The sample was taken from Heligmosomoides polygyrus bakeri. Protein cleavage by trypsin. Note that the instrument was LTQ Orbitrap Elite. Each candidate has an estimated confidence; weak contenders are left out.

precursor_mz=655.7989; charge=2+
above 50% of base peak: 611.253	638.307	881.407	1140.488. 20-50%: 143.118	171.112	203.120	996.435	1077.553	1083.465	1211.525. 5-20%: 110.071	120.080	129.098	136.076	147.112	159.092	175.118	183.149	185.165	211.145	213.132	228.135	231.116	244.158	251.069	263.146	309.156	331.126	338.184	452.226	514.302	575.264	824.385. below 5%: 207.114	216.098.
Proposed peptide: VAGSDGWWNYR (confidence 99%)
Modified residues: none | Calculated mass: 1309.5840 Da | Matched intensity: 65% | Cleavages seen: 10 of 10 | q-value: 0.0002 | Neutral mass: 1309.583 Da | Order taken from the database: none
Matched peaks: 136.076 (imm(Y)); 143.118 (a2+); 159.092 (imm(W)); 171.112 (b2+); 175.118 (y1+); 216.098 (internal AGS); 228.135 (b3+); 331.126 (internal AGSD); 338.184 (y2+); 452.226 (y3+); 638.307 (y4+); 824.385 (y5+); 881.407 (y6+); 996.435 (y7+); 1083.465 (y8+); 1140.488 (y9+); 1211.525 (y10+)